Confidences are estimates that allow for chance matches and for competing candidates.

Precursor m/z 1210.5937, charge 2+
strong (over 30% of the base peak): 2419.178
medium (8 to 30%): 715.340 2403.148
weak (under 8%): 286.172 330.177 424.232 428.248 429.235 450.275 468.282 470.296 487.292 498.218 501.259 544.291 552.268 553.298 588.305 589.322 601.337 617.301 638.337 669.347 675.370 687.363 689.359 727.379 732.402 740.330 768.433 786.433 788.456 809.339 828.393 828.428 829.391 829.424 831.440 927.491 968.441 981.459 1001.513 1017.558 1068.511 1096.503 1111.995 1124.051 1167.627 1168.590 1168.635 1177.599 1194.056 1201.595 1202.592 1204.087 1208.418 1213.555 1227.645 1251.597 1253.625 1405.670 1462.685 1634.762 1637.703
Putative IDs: {"ATITVNSVN[+0.9840]GGSNNYVIYEFTR": "80%", "ATITVNSVNGGSNNYVIYEFTR selected as M+1": "5%", "anything else": "15%"}
Either deamidation, or the instrument picked a heavier isotope.
Source protein: SprB (sprB, A1E5U5)
Position in protein: 5506-5527
Assignments, taking the likeliest candidate:
286.172  b3
468.282  b5-H2O
552.268  y4
669.347  b7-H2O
687.363  b7
715.340  y5
768.433  b8-H2O
786.433  b8
828.428  y6
927.491  y7
1201.595  precursor-H2O++
1405.670  y11
1462.685  y12
1634.762  y14

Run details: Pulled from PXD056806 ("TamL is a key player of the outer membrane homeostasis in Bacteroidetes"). Species sampled: Flavobacterium johnsoniae. Sample details: medium: CYE medium. The digesting enzyme was trypsin. Tandem mass spectra were obtained on timsTOF Pro.